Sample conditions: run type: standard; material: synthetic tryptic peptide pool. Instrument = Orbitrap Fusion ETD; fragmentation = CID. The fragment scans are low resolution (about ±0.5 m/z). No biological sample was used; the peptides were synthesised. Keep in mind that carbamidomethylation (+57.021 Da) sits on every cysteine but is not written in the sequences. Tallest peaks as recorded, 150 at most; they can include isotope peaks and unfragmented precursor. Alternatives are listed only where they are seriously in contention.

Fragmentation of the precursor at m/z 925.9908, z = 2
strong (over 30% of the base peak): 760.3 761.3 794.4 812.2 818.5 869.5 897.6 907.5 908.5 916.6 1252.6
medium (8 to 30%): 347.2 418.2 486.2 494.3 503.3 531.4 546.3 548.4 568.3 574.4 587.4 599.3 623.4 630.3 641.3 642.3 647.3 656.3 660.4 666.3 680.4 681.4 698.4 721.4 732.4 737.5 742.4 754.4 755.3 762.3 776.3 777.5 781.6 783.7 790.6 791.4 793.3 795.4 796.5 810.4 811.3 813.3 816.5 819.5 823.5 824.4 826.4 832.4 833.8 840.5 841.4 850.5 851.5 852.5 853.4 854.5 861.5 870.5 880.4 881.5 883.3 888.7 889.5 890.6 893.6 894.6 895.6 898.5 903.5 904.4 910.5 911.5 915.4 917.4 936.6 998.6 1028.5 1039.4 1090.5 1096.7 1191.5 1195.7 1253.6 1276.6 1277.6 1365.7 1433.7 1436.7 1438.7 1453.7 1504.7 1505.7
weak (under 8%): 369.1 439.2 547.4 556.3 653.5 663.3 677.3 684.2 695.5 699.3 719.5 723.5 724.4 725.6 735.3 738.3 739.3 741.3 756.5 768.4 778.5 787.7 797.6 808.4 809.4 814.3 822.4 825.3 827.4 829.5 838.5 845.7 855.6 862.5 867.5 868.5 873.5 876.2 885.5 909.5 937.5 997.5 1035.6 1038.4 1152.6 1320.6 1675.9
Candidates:
  DIWALGCVLYELASLK (99%)
Formula: C86H135N19O24S
Calculated monoisotopic mass: 1849.9648 Da
Precursor error: +1.2 ppm
Explained intensity: 23%
Measured neutral mass: 1849.967 Da
Order not shown by the fragments: D1-I2, S14-K16
Annotated peaks:
ion	m/z
y11	1252.6
precursor-H2O 2+	916.6
y14 2+	812.2
b13	1504.7
b4	486.2
y7	823.5
y11 M+1	1253.6
y10	1195.7
b9	1028.5
y12	1365.7
b6	656.3
y3	347.2
y7 M+1	824.4
b13 M+1	1505.7
b10	1191.5
b7	816.5
y5	531.4
b5	599.3
b12	1433.7
y6	660.4
y4	418.2
b8	915.4
y13	1436.7
y8	936.6
y9	1035.6
b11	1320.6